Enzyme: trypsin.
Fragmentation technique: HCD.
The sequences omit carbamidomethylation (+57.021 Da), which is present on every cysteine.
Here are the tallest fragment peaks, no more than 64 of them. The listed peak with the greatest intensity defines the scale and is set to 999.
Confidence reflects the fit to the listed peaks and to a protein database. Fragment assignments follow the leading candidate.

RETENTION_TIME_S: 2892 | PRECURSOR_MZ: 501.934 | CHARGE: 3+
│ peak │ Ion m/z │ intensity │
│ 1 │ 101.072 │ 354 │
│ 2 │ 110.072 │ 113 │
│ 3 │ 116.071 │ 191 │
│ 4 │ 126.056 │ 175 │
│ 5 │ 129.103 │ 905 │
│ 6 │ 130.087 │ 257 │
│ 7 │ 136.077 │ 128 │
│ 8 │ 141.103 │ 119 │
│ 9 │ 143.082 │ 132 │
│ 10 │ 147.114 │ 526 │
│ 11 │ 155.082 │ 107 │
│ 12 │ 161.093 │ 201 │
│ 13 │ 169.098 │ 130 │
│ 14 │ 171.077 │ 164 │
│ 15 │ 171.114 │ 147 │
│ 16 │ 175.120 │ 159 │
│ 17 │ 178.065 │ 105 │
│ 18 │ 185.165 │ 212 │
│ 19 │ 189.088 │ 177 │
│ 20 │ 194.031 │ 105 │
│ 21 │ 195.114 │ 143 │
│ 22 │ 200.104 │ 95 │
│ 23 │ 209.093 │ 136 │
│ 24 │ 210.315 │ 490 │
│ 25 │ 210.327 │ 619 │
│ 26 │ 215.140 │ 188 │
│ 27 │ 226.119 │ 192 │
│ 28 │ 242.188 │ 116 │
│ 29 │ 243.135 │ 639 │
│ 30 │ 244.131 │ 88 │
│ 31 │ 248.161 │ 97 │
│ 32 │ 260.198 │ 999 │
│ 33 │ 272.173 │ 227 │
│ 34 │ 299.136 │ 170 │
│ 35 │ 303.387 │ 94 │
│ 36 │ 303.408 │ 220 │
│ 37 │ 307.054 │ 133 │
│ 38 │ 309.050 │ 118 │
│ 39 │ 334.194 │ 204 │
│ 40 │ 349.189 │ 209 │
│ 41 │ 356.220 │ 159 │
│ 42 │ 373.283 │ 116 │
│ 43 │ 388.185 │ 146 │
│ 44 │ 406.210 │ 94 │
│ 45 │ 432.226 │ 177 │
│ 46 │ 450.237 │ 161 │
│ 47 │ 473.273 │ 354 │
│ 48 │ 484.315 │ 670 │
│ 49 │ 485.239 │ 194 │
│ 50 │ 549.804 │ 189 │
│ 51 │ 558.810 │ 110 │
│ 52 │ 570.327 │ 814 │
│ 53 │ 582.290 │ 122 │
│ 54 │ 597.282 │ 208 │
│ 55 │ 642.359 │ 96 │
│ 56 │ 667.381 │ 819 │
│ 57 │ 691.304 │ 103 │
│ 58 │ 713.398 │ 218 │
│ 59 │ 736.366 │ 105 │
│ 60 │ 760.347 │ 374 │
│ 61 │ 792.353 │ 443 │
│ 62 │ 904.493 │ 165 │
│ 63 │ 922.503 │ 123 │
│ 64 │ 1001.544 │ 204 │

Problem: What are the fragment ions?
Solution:
ion	m/z
immonium Q	101.072
y(2)-NH3++	116.071
y(1)-H2O	129.103
y(1)-NH3	130.087
y(1)	147.114
a(2)	161.093
b(2)-H2O	171.077
b(2)	189.088
y(2)	248.161
b(3)-H2O	299.136
y(6)++	334.194
int(PPPG)	349.189
b(4)	388.185
int(PPPGT)	450.237
y(4)	473.273
b(5)	485.239
y(11)-H2O++	549.804
y(11)++	558.810
y(5)	570.327
b(6)	582.290
y(6)	667.381
b(8)	736.366
y(9)-H2O	904.493
y(9)	922.503
y(10)-H2O	1001.544

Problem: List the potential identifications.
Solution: STQAPPPGTPPPQTK (0.99)

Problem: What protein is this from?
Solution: NADH dehydrogenase [ubiquinone] flavoprotein 1, mitochondrial (ND-51, Q9VMI3), residues 30 to 44.